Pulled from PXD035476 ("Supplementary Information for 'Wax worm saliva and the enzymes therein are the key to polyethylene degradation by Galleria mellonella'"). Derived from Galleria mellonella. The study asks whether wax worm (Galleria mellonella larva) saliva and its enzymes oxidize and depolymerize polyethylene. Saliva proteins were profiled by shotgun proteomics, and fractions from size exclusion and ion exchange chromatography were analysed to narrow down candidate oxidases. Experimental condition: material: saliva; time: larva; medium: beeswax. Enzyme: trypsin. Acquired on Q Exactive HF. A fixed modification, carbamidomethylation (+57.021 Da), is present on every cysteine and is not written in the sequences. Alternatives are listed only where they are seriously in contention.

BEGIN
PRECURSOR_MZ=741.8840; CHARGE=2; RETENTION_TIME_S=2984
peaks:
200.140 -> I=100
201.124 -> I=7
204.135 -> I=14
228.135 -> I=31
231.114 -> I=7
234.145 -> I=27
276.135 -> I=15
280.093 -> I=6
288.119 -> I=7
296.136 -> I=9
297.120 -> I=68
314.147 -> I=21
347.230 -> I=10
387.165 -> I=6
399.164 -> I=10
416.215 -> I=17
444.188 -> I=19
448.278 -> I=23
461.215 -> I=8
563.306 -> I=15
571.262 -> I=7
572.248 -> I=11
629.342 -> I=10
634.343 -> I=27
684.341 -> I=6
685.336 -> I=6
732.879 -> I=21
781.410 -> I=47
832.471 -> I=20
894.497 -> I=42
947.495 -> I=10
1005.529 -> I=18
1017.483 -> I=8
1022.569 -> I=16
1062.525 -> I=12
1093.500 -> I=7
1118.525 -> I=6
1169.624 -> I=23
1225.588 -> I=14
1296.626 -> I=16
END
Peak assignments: 234.145 (y2 +SK) | 347.230 (y3 +L) | 448.278 (y4 +T) | 563.306 (y5 +D) | 634.343 (y6 +A) | 781.410 (y7 +F) | 894.497 (y8 +L) | 1169.624 (y10 +FQ) | 314.147 (b3 +QGQ) | 461.215 (b4 +F) | 1005.529 (y9-NH3) | 296.136 (b3-H2O) | 297.120 (b3-NH3) | 444.188 (b4-NH3) | 571.262 (b5-H2O) | 572.248 (b5-NH3) | 685.336 (b6-NH3) | 1017.483 (b9-H2O) | 1118.525 (b10-H2O) | 732.879 (precursor-H2O++) | 201.124 (LS internal) | 276.135 (QF internal) | 288.119 (ADT internal)
Putative peptide: QGQFQLFADTLSK (0.99)
Theoretical neutral mass: 1481.7514 Da; Mass error: +1.4 ppm; Share of listed intensity explained: 60%; Bond coverage: 9 of 12; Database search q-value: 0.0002; Protein: Spondin-1 (LOC113523609, A0ABM3MZL2); Precursor neutral mass: 1481.753 Da